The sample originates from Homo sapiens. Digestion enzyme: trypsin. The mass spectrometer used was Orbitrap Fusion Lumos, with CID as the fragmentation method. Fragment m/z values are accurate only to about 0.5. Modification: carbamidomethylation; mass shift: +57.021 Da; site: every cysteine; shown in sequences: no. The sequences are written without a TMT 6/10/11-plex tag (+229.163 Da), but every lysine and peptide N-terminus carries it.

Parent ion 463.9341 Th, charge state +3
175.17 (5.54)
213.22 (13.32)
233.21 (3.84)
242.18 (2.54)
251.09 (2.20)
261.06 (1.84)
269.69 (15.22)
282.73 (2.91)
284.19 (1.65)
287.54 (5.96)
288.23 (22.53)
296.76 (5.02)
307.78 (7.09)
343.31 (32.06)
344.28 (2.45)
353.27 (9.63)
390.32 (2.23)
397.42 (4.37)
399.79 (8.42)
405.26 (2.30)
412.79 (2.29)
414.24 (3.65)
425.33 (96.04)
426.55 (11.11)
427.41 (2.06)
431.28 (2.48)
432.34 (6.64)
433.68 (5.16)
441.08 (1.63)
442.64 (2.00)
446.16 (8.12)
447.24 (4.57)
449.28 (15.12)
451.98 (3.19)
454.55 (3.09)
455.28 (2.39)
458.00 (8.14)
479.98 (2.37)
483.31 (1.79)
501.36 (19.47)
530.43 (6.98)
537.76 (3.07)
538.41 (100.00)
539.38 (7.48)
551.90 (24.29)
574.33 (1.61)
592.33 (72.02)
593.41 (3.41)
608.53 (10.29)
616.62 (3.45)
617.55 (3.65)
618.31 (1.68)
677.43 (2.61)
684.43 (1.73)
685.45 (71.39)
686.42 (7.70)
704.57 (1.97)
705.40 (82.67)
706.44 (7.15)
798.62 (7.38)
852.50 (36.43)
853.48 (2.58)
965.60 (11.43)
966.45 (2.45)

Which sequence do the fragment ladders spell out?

The precursor ion at m/z 463.9341 carries charge 3+, so its neutral mass is 1388.780 Da.

We read the y series from the C-terminus, starting from water plus a proton (19.018):
y1 175.17: +156.15 = R
y2 288.23: +113.06 = L/I
y3 425.33: +137.10 = H
y4 538.41: +113.08 = L/I
y5 685.45: +147.04 = F
y6 798.62: +113.17 = L/I
Remaining mass between the last y ion and MH+: 591.17 = unidentified residues

b series, read from the N-terminus, beginning at a proton (1.007):
b2 432.34: +431.33 = a gap that fits A + M, or D + S, or T + T, after taking off the terminal +229.16 (order open)
b3 592.33: +159.99 = C(+57.02)
b4 705.40: +113.07 = L/I
b5 852.50: +147.10 = F
b6 965.60: +113.10 = L/I
Mass difference, last b ion to MH+ minus H2O: 406.18 = unidentified residues

Partial sequence: <gap 431.33>CLFLHLR. I and L are not distinguished.

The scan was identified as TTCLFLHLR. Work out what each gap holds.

(tmt)-TT accounts for the 431.33 gap (calc. 431.258).
Peptide mass: 1388.780 Da (calculated).

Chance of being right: 99%
Fragment matches:
m/z 175.17: y1
m/z 288.23: y2
m/z 425.33: y3
m/z 213.22: y3²⁺
m/z 538.41: y4
m/z 269.69: y4²⁺
m/z 685.45: y5
m/z 343.31: y5²⁺
m/z 798.62: y6
m/z 399.79: y6²⁺
m/z 479.98: y7²⁺
m/z 530.43: y8²⁺
m/z 432.34: b2
m/z 592.33: b3
m/z 705.40: b4
m/z 353.27: b4²⁺
m/z 852.50: b5
m/z 965.60: b6
m/z 551.90: b7²⁺
m/z 608.53: b8²⁺
m/z 458.00: precursor-H2O³⁺
m/z 539.38: y4 iso1
m/z 593.41: b3 iso1
m/z 686.42: y5 iso1
m/z 706.44: b4 iso1
m/z 853.48: b5 iso1
m/z 966.45: b6 iso1